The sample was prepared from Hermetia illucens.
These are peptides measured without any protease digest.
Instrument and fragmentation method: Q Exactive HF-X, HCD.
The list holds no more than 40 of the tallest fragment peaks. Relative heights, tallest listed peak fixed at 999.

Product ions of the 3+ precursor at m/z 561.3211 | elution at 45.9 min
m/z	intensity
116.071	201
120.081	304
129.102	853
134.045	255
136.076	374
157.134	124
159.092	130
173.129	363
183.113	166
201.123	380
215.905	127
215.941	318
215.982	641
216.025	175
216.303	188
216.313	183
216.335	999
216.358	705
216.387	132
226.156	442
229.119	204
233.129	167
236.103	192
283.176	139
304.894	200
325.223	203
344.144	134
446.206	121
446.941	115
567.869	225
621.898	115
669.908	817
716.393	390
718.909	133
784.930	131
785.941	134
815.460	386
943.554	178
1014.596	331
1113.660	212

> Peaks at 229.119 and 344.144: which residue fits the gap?
They sit 115.025 apart, and that matches aspartate (D) (residue mass 115.027).

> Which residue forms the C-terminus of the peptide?
Aspartate [D].

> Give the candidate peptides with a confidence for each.
LDDPKVAKVLRLEAD
Chance of being right: 0.99

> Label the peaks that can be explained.
669.908 y12++, 716.393 y6, 815.460 y7, 201.123 a2, 1014.596 y9, 134.045 y1, 1113.660 y10, 229.119 b2, 325.223 PKV internal, 943.554 y8, 344.144 b3, 718.909 y13-NH3++, 784.930 y14++, 446.941 y12+++